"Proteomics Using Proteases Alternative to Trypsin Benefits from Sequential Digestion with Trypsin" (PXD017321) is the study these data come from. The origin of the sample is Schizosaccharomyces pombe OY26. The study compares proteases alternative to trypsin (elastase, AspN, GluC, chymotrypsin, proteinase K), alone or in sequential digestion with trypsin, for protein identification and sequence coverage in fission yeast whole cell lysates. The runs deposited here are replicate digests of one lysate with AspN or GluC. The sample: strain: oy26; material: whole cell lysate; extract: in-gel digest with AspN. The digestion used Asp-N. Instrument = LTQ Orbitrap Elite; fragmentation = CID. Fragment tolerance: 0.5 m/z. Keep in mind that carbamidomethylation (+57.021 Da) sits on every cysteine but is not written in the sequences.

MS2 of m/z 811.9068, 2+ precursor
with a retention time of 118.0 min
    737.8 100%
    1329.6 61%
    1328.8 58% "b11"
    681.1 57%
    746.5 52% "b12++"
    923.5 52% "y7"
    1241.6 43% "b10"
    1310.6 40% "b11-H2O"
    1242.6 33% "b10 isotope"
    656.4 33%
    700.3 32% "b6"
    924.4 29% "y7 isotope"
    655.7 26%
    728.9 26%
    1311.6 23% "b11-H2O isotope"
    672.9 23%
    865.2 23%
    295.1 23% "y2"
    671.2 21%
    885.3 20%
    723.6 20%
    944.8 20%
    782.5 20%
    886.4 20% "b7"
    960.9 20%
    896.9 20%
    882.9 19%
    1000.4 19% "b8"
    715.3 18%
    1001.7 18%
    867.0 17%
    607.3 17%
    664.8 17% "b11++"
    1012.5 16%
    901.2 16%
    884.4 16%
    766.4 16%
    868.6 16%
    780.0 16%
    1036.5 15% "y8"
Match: DDQVEIWNKLSYI
Chance of being right: 99%
Elemental formula: C74H111N17O24
Calculated mass: 1621.7988 Da
Bonds covered: 7 of 12
Protein: Multifunctional protein ura1 (ura1, Q09794)
Position in protein: 1731-1743
Organism: Schizosaccharomyces pombe
Order not shown by the fragments: D1-E5, K9-L10